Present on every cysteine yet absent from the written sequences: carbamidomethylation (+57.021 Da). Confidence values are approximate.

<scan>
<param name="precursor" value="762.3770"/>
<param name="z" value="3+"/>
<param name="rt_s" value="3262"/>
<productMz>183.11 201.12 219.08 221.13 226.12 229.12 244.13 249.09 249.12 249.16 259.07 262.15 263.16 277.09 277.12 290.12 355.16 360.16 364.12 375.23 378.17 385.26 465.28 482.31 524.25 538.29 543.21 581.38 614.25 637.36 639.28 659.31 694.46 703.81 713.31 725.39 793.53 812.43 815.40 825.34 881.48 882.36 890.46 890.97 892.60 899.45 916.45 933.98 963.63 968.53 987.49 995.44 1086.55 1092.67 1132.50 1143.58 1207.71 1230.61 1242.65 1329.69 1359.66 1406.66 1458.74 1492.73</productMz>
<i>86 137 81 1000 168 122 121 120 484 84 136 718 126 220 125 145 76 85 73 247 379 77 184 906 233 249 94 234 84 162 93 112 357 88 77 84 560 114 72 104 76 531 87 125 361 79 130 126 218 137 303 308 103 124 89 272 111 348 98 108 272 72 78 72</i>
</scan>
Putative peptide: AAM(ox)ESGVATRPIADFDVYIDK (90%)
PTMs: oxidation on M3
Formula: C100H157N25O34S
Theoretical neutral mass: 2284.1045 Da
Matched intensity: 12%
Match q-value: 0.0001
Neutral mass: 2284.109 Da
Ion assignments:
- 375.23: y3
- 538.29: y4
- 637.36: y5
- 899.45: y7
- 812.43: y14++
- 890.46: y16++
- 933.98: y17++
- 290.12: b3
- 244.13: y2-H2O
- 226.12: b3-CH4SO
- 355.16: b4-CH4SO

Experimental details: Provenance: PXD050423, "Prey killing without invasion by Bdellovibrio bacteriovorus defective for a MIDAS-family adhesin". Recorded for this sample: organism: Escherichia coli prey with Bdellovibrio bacteriovorus predator; strain: B. bacteriovorus HD100 Δbd0875 on E. coli S17-1; material: empty bdelloplasts enriched by Percoll gradient; genotype: predator deletion of bd0875 (MIDAS adhesin). The peptides result from digestion with trypsin. Instrument: Q Exactive; fragmentation: HCD.